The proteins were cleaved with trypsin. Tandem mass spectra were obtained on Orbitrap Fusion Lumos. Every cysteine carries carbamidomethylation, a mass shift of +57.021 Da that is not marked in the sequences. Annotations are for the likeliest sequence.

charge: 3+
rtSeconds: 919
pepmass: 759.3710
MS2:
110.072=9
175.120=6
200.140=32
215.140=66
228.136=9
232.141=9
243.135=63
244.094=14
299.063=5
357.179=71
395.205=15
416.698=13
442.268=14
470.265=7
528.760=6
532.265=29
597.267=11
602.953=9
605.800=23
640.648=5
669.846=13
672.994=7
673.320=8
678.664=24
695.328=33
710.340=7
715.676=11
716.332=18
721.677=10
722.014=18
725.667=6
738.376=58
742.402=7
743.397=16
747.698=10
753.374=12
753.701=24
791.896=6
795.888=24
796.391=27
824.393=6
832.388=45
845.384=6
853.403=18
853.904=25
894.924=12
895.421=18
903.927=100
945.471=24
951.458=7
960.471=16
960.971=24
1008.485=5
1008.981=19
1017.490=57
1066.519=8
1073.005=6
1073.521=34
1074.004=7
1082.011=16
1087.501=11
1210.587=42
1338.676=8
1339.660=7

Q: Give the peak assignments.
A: y1 at 175.120, y2 at 232.141, y3 at 395.205, y4 at 532.265, y5 at 695.328, y6 at 832.388, y6(2+) at 416.698, y7 at 945.471, y8 at 1073.521, y9 at 1210.587, y9(2+) at 605.800, y10 at 1338.676, y10(2+) at 669.846, y11(2+) at 738.376, y12(2+) at 795.888, y13(2+) at 853.403, y14(2+) at 903.927, y15(2+) at 960.471, y15(3+) at 640.648, y16(2+) at 1017.490, y16(3+) at 678.664, y17(2+) at 1082.011, y17(3+) at 721.677, b2 at 243.135, b3 at 357.179, b4 at 470.265, b9 at 1066.519, y8-17(2+) at 528.760, y14-18(2+) at 894.924, y14-17(2+) at 895.421, y15-18(2+) at 951.458, y16-18(2+) at 1008.485, y16-17(2+) at 1008.981, y17-18(2+) at 1073.005, a2 at 215.140, a4 at 442.268, precursor-18(3+) at 753.374, precursor-17(3+) at 753.701, int. NI-28 at 200.140, int. NI at 228.136, int. EN at 244.094, immonium H at 110.072, y17(3+) iso1 at 722.014, y12(2+) iso1 at 796.391, y13(2+) iso1 at 853.904, y15(2+) iso1 at 960.971

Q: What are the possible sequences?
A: LENITDDHKHQIHYHYGR
Estimated probability: 99%
Other possibilities: n/a